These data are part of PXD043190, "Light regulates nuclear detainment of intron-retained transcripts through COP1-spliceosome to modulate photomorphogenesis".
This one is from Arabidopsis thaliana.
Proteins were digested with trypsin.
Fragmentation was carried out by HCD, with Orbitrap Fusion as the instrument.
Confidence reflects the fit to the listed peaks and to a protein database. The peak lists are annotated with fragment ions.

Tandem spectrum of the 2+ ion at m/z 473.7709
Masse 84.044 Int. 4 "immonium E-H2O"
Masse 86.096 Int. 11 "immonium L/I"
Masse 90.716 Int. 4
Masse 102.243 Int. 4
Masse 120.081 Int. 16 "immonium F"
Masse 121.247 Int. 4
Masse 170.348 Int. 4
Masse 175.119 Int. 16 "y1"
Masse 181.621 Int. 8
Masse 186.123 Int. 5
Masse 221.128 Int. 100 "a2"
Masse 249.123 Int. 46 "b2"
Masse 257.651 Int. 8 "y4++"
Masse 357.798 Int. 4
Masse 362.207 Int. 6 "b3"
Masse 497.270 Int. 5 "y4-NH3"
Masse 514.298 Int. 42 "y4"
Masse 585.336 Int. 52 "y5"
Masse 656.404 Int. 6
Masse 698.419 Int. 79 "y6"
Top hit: TFLAPLER (99%)
Modified residues: none
Monoisotopic mass: 945.5284 Da
Precursor mass error: -1.2 ppm
Intensity explained: 91%
Bonds covered: 4 of 7
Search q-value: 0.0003
Measured neutral mass: 945.527 Da
Order not fixed by the main ion series: T1-F2, P5-E7